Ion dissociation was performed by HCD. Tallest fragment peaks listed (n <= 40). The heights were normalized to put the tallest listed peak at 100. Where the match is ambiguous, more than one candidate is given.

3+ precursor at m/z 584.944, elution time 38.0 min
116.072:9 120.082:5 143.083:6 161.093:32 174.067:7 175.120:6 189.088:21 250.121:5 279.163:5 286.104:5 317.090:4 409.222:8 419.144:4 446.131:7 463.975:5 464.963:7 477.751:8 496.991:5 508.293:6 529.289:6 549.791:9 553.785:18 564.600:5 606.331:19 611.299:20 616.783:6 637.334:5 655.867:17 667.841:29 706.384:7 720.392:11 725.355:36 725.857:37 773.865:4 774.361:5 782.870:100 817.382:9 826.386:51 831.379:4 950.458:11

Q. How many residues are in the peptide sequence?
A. Residue count: 15.

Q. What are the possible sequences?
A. TSDDLDRPSEEVFSR
How sure: 99%

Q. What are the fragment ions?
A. 120.082 -> imm. F; 161.093 -> a2; 175.120 -> y1; 189.088 -> b2; 286.104 -> b3-H2O; 409.222 -> y3; 419.144 -> b4; 508.293 -> y4; 553.785 -> y9^2; 611.299 -> y10^2; 637.334 -> y5; 667.841 -> y11^2; 725.355 -> y12^2; 725.857 -> y12^2 isotope; 773.865 -> y13-H2O^2; 774.361 -> y13-NH3^2; 782.870 -> y13^2; 817.382 -> y14-H2O^2; 826.386 -> y14^2; 950.458 -> y8

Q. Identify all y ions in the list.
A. y1, y3, y4, y5, y8, y9, y10, y11, y12, y13 and y14.